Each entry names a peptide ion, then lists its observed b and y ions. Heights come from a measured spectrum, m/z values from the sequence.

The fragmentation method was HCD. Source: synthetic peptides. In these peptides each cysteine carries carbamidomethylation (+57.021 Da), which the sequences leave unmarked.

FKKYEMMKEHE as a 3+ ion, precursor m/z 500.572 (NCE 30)
148.060=0.22 = y1
276.171=0.16 = b2
285.119=0.22 = y2
337.152=0.05 = y5++
348.689=0.04 = b5++
402.673=0.10 = y6++
404.266=0.02 = b3
414.162=0.09 = y3
414.210=0.07 = b6++
542.257=0.21 = y4
548.726=0.18 = y8++
612.773=1.00 = y9++
673.297=0.19 = y5
676.828=0.49 = b10++
696.372=0.08 = b5
804.338=0.13 = y6
827.412=0.04 = b6
933.380=0.11 = y7
1096.444=0.12 = y8

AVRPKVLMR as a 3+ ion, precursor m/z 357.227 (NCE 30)
164.111=0.02 = b3++
171.113=0.06 = b2
175.119=0.39 = y1
210.125=0.02 = y3++
259.660=0.02 = y4++
276.684=0.02 = b5++
306.159=0.43 = y2
326.219=0.20 = b6++
327.214=0.27 = b3
372.233=0.04 = y6++
382.761=0.01 = b7++
419.243=1.00 = y3
424.267=0.03 = b4
450.284=0.36 = y7++
499.818=0.48 = y8++
518.312=0.31 = y4
552.362=0.50 = b5
646.407=0.03 = y5
651.430=0.04 = b6
743.460=0.09 = y6

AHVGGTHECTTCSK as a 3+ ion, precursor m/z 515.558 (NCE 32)
147.113=0.11 = y1
209.103=1.00 = b2
234.145=0.16 = y2
308.172=0.20 = b3
330.664=0.10 = b7++
394.175=0.08 = y3
395.186=0.09 = b8++
495.223=0.07 = y4
511.705=0.04 = y8++
523.262=0.04 = b6
596.271=0.10 = y5
619.250=0.21 = y11++
668.785=0.25 = y12++
756.302=0.07 = y6
885.344=0.07 = y7

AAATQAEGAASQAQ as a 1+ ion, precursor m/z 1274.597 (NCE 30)
143.081=0.08 = b2
147.076=0.12 = y1
214.119=0.14 = b3
218.114=0.22 = y2
315.166=0.22 = b4
346.172=0.19 = y3
433.204=0.31 = y4
443.225=0.60 = b5
504.241=0.25 = y5
514.262=0.57 = b6
575.278=0.09 = y6
632.300=0.37 = y7
643.305=0.43 = b7
700.326=0.79 = b8
761.342=0.18 = y8
771.363=1.00 = b9
832.380=0.15 = y9
842.400=0.49 = b10
929.432=0.17 = b11
960.438=0.05 = y10
1057.491=0.13 = b12
1128.528=0.16 = b13

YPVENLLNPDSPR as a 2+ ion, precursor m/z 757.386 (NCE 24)
175.119=0.03 = y1
261.123=0.28 = b2
272.172=0.12 = y2
343.167=0.01 = y6++
359.204=0.46 = y3
360.192=0.18 = b3
456.251=0.02 = y8++
474.231=0.04 = y4
489.234=0.24 = b4
513.272=0.02 = y9++
571.283=1.00 = y5
603.277=0.13 = b5
627.328=0.05 = y11++
675.854=0.94 = y12++
685.326=0.70 = y6
716.361=0.23 = b6
798.410=0.68 = y7
829.445=0.16 = b7
911.495=0.25 = y8
943.488=0.31 = b8
1025.537=0.45 = y9
1154.580=0.55 = y10
1155.568=0.33 = b10
1242.600=0.03 = b11
1253.648=0.40 = y11
1350.701=0.04 = y12

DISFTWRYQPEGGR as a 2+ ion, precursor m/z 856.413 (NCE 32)
175.119=0.38 = y1
229.118=0.15 = b2
289.162=0.38 = y3
316.150=0.08 = b3
515.257=0.31 = y5
742.357=0.08 = y12++
798.900=1.00 = y13++
806.379=0.23 = y7
1197.569=0.08 = b9

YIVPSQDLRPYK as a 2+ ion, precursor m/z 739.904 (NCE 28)
147.113=0.04 = y1
277.155=0.66 = b2
376.223=0.11 = b3
407.229=0.05 = y3
503.769=0.04 = y8++
552.296=1.00 = y9++
563.330=0.01 = y4
601.830=0.36 = y10++
676.414=0.11 = y5
791.441=0.03 = y6
919.500=0.02 = y7
1006.532=0.07 = y8
1072.579=0.03 = b9
1103.584=0.99 = y9
1202.653=0.14 = y10

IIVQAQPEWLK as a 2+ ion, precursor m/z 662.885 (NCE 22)
147.113=0.09 = y1
227.175=1.00 = b2
260.197=0.11 = y2
326.244=0.27 = b3
446.276=0.07 = y3
454.302=0.13 = b4
500.267=0.10 = y8++
525.340=0.18 = b5
549.801=0.91 = y9++
575.319=0.01 = y4
606.343=0.07 = y10++
653.398=0.20 = b6
672.372=0.55 = y5
800.430=0.18 = y6
871.467=0.38 = y7
879.493=0.01 = b8
999.526=0.30 = y8
1065.573=0.03 = b9
1098.594=0.47 = y9
1178.657=0.02 = b10
1211.678=0.02 = y10

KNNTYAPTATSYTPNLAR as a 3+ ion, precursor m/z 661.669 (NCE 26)
175.119=0.08 = y1
246.156=0.04 = y2
285.672=0.18 = y5++
336.195=0.09 = y6++
445.722=0.04 = b8++
458.236=0.11 = b4
481.241=0.04 = b9++
531.764=0.05 = b10++
570.336=1.00 = y5
621.299=0.12 = b5
646.336=0.05 = y12++
671.383=0.61 = y6
692.336=0.49 = b6
707.336=0.08 = b13++
834.447=0.55 = y7
890.437=0.12 = b8
921.479=0.45 = y8
961.474=0.20 = b9
1022.527=0.27 = y9
1062.521=0.07 = b10
1093.564=0.04 = y10
1149.553=0.09 = b11
1194.611=0.05 = y11